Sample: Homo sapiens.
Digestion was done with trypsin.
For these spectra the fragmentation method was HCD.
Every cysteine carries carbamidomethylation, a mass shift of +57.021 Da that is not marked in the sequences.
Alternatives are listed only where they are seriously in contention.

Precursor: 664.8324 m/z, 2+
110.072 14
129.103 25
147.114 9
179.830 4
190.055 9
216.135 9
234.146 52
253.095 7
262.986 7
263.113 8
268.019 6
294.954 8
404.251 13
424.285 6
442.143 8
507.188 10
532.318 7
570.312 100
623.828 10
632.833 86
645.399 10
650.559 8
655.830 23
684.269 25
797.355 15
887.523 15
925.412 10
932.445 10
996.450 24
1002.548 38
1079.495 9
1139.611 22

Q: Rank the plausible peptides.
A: [Acetyl]-M[Oxidation]HDELLQAVSK 0.99

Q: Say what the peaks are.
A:
  570.312 y10^2
  632.833 precursor-CH4SO^2
  234.146 y2
  1002.548 y9
  129.103 y1-H2O
  684.269 b5
  996.450 b8
  655.830 precursor-H2O^2
  1139.611 y10
  887.523 y8
  797.355 b6
  110.072 Imm-H
  404.251 y4
  507.188 b4-CH4SO
  925.412 b7
  645.399 y6
  147.114 y1
  216.135 y2-H2O
  190.055 b1
  442.143 b3
  263.113 b2-CH4SO
  253.095 int. HD
  532.318 y5

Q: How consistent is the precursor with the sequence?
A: m/z calculated: 664.8294. Resulting error: +4.5 ppm.

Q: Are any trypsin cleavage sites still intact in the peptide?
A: None present.

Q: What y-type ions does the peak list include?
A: y1, y2, y4, y5, y6, y8, y9 and y10.

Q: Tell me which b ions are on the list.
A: b1, b3, b5, b6, b7 and b8.